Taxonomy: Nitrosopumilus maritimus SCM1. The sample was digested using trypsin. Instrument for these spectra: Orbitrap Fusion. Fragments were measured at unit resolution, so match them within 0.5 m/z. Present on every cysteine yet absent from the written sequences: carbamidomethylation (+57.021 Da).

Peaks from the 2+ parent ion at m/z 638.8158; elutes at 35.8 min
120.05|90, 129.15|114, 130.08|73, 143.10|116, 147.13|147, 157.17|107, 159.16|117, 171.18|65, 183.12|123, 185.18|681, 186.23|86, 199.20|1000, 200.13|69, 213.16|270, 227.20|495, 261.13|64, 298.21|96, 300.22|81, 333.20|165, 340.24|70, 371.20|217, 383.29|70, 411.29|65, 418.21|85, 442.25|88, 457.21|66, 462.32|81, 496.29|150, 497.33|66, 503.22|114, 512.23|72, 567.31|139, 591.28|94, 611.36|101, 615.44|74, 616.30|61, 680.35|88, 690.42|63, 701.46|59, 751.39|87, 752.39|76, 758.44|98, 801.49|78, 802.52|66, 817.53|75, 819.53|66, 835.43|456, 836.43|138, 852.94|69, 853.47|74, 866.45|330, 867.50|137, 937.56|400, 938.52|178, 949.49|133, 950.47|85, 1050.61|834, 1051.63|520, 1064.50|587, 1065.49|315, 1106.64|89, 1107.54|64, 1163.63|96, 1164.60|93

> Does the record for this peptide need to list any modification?
No reportable modification.

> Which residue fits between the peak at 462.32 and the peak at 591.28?
The gap is 128.96, which matches glutamate (E), residue mass 129.04.

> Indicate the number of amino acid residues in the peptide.
Residue count: 10.

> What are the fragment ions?
m/z 147.13: y1 +K
m/z 333.20: y2 +W
m/z 462.32: y3 +E
m/z 591.28: y4 +E
m/z 835.43: y6 +PF
m/z 418.21: y6^2+
m/z 949.49: y7 +N
m/z 1064.50: y8 +D
m/z 1163.63: y9 +V
m/z 213.16: b2 +LV
m/z 442.25: b4 +DN
m/z 129.15: y1-H2O
m/z 817.53: y6-H2O
m/z 185.18: a2
m/z 300.22: a3
m/z 120.05: Imm-F
m/z 159.16: Imm-W
m/z 836.43: y6 13C
m/z 950.47: y7 13C
m/z 1065.49: y8 13C

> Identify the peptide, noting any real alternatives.
LVDNPFEEWK
ID confidence: confident
Alternative assignments: n/a

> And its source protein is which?
MscS Mechanosensitive ion channel (Nmar_1773, A9A3W9), residues 184 to 193.

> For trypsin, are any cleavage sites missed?
Zero missed sites.

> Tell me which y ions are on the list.
y1, y2, y3, y4, y6, y7, y8 and y9.

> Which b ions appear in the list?
b2 and b4.